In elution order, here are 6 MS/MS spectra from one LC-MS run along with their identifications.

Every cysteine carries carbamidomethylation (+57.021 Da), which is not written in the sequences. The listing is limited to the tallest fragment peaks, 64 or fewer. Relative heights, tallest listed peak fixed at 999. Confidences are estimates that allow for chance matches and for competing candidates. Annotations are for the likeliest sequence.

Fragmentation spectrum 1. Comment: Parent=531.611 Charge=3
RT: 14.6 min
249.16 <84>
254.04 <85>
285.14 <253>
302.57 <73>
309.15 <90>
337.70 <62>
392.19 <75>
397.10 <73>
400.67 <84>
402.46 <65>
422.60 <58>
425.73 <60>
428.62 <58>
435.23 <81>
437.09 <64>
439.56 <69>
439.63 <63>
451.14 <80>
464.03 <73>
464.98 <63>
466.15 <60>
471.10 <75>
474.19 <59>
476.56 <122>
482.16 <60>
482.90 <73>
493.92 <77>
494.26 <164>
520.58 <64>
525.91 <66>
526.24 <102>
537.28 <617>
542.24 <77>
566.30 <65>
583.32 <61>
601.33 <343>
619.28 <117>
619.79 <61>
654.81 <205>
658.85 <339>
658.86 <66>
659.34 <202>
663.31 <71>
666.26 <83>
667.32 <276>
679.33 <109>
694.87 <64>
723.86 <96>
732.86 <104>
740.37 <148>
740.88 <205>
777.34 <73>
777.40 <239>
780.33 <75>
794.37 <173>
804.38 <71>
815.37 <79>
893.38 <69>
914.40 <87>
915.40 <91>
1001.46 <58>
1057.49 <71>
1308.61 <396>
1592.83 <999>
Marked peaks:
537.28: y10++
601.33: y11++
658.85: y12++
439.56: y12+++
740.37: y13++
493.92: y13+++
392.19: b3
667.32: b12++
723.86: b13++
249.16: a2
1592.83: parent
740.88: y13++ 13C
Peptide call: LYDKPSTDRDAAIK - probable, 90%
Elemental formula: C69H113N19O24 | Bonds covered: 6 of 13

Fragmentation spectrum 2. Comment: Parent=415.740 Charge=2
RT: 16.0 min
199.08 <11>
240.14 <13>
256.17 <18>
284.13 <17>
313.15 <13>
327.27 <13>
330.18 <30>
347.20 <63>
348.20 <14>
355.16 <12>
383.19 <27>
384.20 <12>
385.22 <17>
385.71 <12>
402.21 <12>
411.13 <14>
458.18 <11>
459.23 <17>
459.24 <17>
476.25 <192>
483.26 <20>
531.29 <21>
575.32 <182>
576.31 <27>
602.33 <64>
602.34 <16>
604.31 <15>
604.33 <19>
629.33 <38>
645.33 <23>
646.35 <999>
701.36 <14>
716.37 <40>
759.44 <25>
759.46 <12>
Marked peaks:
347.20: y3
476.25: y4
575.32: y5
646.35: y6
759.44: y7
256.17: b3
330.18: y3-NH3
629.33: y6-NH3
Peptide call: AIAVETAR - confident, 99%
Elemental formula: C35H63N11O12 | Bonds covered: 5 of 7

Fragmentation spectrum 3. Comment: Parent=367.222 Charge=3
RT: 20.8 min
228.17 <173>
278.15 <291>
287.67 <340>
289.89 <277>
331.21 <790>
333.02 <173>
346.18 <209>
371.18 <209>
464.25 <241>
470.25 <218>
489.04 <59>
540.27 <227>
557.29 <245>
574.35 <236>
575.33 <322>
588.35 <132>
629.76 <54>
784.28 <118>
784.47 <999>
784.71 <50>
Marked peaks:
331.21: y3
287.67: y5++
784.47: y7
Peptide call: LTTPLKDGVR - probable, 85%
Elemental formula: C48H86N14O15 | Bonds covered: 3 of 9

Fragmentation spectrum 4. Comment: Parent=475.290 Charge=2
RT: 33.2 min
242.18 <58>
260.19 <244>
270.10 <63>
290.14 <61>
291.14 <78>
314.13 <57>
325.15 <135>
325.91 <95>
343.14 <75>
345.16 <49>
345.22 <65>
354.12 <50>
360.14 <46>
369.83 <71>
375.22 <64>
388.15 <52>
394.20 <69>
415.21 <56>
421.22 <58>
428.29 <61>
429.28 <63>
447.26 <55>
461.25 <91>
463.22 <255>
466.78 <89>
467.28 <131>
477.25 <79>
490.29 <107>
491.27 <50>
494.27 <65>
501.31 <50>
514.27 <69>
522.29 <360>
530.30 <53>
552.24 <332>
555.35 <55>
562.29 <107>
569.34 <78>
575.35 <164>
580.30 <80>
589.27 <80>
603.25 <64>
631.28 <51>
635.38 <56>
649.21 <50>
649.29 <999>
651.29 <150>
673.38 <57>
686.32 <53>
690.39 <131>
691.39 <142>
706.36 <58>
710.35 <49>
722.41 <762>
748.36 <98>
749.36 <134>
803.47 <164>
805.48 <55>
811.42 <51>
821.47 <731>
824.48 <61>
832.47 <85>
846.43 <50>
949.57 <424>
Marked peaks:
260.19: y2
375.22: y3
522.29: y4
635.38: y5
722.41: y6
821.47: y7
428.29: b4
575.35: b5
690.39: b6
803.47: b7
242.18: y2-H2O
466.78: parent-NH3++
949.57: parent
447.26: int. VSIF
463.22: int. SIFD
Peptide call: KVSIFDLK - confident, 99%
Elemental formula: C45H76N10O12 | Bonds covered: 7 of 7

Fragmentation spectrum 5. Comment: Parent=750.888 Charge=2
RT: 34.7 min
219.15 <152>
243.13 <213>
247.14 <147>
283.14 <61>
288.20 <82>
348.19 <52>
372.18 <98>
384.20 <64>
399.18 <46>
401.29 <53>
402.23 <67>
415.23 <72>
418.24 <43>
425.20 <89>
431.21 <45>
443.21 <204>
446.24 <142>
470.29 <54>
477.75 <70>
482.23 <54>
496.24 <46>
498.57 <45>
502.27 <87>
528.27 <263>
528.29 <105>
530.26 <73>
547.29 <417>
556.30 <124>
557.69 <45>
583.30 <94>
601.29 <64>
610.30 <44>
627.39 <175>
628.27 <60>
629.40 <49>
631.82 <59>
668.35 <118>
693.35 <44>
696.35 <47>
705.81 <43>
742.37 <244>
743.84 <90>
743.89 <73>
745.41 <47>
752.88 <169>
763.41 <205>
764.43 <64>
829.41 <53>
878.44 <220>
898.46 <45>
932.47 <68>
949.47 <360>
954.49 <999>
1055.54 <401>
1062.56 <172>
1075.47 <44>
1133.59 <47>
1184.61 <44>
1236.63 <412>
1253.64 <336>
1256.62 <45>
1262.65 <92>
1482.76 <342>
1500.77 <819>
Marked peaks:
401.29: y3
627.39: y5
954.49: y8
477.75: y8++
1055.54: y9
528.27: y9++
247.14: b2
446.24: b4
547.29: b5
583.30: y10-H2O++
1236.63: y11-H2O
668.35: y12-H2O++
530.26: b5-NH3
219.15: a2
418.24: a4
742.37: parent-NH3++
1500.77: parent
Peptide call: FVAQTPDDPEILR - probable, 90%
Elemental formula: C67H105N17O22 | Bonds covered: 5 of 12

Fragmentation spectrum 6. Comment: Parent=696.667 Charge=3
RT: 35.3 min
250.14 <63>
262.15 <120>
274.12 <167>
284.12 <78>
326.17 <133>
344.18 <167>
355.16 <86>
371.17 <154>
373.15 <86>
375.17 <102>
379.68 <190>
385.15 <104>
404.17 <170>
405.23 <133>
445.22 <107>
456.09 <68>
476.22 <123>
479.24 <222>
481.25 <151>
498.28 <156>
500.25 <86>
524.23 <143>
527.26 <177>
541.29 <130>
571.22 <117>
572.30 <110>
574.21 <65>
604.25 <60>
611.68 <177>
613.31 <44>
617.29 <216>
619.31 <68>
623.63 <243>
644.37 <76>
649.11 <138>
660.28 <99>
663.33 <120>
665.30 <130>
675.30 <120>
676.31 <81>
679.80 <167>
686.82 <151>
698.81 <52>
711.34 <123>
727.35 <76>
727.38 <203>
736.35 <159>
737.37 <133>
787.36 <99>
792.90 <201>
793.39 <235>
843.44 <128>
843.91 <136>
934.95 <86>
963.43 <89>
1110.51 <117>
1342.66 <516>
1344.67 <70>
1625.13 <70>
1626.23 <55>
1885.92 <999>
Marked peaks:
262.15: y2
498.28: y4
613.31: y5
1342.66: y13
736.35: y14++
792.90: y15++
1885.92: y18
274.12: b3
617.29: b6
481.25: y4-NH3
663.33: y13-NH3++
727.35: y14-H2O++
934.95: y18-NH3++
385.15: b4-H2O
Peptide call: AMAETIETMGGQAALDHVSR - probable, 90%
Elemental formula: C85H142N26O31S2 | Bonds covered: 8 of 19

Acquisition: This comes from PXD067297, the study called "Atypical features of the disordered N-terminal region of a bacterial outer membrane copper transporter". Taxon: Caulobacter vibrioides NA1000. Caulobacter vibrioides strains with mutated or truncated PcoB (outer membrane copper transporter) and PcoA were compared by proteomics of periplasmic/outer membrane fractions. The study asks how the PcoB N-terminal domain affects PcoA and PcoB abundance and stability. Recorded for this sample: strain: NA1000; medium: PYE. Proteins were digested with trypsin. Acquisition instrument: timsTOF Pro.